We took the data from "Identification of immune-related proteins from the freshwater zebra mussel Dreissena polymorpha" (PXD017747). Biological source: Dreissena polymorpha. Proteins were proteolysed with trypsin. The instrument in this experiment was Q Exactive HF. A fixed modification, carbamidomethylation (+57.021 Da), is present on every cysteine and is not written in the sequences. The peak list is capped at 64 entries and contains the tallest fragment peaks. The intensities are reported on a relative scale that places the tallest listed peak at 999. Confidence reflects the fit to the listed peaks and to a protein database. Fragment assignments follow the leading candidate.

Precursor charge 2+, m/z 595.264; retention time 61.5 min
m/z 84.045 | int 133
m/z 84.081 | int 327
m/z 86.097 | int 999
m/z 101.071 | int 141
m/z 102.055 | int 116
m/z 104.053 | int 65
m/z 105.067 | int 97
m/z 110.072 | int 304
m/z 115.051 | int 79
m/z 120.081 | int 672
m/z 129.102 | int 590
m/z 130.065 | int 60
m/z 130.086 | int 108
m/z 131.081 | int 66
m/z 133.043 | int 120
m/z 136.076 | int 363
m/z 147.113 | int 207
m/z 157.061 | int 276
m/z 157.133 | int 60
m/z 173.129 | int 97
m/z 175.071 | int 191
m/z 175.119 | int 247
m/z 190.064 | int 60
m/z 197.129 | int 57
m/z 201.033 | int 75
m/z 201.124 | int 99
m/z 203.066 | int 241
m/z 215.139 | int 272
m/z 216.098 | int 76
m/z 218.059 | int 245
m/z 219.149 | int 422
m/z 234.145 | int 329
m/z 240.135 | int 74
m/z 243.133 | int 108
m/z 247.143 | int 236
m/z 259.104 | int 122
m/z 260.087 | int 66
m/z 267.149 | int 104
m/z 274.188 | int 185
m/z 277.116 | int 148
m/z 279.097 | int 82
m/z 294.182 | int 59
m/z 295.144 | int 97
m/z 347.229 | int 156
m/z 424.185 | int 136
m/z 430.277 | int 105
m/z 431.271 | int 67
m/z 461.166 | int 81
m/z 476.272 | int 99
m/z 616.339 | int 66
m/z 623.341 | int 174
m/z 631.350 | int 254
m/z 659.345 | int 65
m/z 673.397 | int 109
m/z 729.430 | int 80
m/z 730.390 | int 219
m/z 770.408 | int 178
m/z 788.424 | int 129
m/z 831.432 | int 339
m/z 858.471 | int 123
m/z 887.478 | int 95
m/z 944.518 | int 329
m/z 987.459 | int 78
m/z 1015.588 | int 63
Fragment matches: 147.113: y1 | 234.145: y2 | 347.229: y3 | 476.272: y4 | 623.341: y5 | 770.408: y6 | 987.459: y8 | 203.066: b2 | 260.087: b3 | 129.102: y1-18 | 130.086: y1-17 | 175.071: a2 | 424.185: internal FFE | 84.045: immonium E-18 | 84.081: immonium K-17 | 86.097: immonium L/I | 102.055: immonium E | 120.081: immonium F | 133.043: immonium C(cam)
Leading candidate: SDGCFFEISK, probability 99%
Molecular formula: C52H76N12O18S; Monoisotopic mass: 1188.5121 Da; Explained intensity: 43%; Bonds covered: 8 of 9; From protein: beta-N-acetylhexosaminidase (DPMN_001001, A0A9D4MGY9); Taxon: Dreissena polymorpha; Residues the ladder does not order: S1-D2